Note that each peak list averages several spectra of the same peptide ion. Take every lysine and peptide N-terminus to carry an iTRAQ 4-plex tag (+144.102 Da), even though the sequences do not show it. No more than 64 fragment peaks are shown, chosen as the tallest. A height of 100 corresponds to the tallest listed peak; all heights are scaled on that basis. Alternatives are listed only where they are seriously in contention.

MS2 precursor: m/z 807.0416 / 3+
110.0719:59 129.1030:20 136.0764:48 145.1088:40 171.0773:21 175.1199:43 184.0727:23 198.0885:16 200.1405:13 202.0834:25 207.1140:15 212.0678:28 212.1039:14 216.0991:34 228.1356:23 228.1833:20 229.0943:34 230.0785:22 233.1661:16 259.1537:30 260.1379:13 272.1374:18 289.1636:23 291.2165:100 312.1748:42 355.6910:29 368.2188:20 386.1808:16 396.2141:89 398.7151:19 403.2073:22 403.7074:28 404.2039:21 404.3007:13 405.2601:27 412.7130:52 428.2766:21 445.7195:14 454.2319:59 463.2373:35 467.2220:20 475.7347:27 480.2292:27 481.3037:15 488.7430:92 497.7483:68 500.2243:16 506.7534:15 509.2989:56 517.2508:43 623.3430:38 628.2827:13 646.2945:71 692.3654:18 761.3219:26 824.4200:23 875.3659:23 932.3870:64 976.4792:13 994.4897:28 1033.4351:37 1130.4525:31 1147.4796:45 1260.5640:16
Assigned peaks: 175.1199 [y1], 289.1636 [y2], 403.2073 [y3], 517.2508 [y4], 646.2945 [y5], 761.3219 [y6], 875.3659 [y7], 932.3870 [y8], 1033.4351 [y9], 1147.4796 [y10], 1260.5640 [y11], 259.1537 [b1], 396.2141 [b2], 509.2989 [b3], 623.3430 [b4], 312.1748 [b4^2+], 355.6910 [b5^2+], 824.4200 [b6], 412.7130 [b6^2+], 463.2373 [b7^2+], 506.7534 [b8^2+], 272.1374 [y2-17], 386.1808 [y3-17], 500.2243 [y4-17], 628.2827 [y5-18], 1130.4525 [y10-17], 692.3654 [b5-18], 403.7074 [b6-18^2+], 404.2039 [b6-17^2+], 454.2319 [b7-18^2+], 994.4897 [b8-18], 497.7483 [b8-18^2+], 368.2188 [a2], 481.3037 [a3], 184.0727 [int. NS-18], 198.0885 [int. NT-18], 200.1405 [int. IN-28], 202.0834 [int. NS], 216.0991 [int. NT], 228.1356 [int. IN], 229.0943 [int. NN], 230.0785 [int. ND], 110.0719 [imm(H)], 145.1088 [whole tag]
Best candidate: NHINSNTSFLNTGNDENNNR
Chance of being right: 99%
PTMs: only the fixed ones; Theoretical neutral mass: 2418.1030 Da; Matched intensity: 72%; Cleavages seen: 19 of 19; Order not shown by the fragments: none

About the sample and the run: Organism of origin: Plasmodium falciparum. The technique used to fragment the peptides was HCD.